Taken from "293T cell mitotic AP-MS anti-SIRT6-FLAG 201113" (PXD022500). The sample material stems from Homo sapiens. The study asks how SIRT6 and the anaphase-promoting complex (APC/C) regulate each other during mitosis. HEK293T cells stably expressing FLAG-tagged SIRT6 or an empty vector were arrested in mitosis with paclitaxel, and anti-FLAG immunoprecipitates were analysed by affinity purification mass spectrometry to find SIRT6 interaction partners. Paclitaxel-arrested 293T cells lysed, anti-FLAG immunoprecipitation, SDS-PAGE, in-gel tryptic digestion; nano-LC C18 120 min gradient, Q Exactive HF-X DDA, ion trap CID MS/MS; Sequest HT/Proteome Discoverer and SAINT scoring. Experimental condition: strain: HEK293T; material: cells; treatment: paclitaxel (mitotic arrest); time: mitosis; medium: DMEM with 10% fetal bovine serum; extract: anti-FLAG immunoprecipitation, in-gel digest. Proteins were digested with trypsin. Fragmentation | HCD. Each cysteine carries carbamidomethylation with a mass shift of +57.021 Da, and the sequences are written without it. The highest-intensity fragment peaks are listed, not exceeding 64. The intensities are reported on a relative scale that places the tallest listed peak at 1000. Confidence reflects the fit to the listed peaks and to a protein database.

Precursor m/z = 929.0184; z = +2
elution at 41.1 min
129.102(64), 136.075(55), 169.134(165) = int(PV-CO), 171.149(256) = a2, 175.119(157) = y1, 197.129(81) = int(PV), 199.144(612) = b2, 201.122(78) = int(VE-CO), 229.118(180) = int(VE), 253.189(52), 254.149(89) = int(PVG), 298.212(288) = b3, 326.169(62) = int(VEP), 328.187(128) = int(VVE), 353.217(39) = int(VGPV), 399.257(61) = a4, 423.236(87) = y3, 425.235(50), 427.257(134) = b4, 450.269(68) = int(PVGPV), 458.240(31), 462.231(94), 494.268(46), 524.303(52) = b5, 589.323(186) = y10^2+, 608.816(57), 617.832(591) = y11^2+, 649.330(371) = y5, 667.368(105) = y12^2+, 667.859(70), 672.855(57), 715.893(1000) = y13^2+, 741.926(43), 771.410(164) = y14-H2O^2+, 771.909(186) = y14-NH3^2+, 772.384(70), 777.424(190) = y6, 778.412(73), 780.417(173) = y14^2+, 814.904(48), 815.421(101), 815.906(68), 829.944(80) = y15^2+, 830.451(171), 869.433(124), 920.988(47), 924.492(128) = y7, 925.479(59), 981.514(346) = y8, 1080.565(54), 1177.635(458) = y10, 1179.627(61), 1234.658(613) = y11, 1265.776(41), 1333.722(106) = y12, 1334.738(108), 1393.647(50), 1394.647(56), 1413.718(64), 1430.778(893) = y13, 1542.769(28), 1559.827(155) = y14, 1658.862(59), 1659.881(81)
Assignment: VVVEPVGPVGFKPETFR 99%
Modifications: none
Chemical formula: C88H137N21O23
Calculated monoisotopic mass: 1856.0196 Da
Mass error: +1.4 ppm
Bond coverage: 12 of 16
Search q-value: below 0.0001
Protein match: Large ribosomal subunit protein mL37 (MRPL37, Q9BZE1)
Taxon: Homo sapiens
Precursor neutral mass: 1856.022 Da
Residues whose order the peaks leave open: P8-V9, P13-E14, T15-F16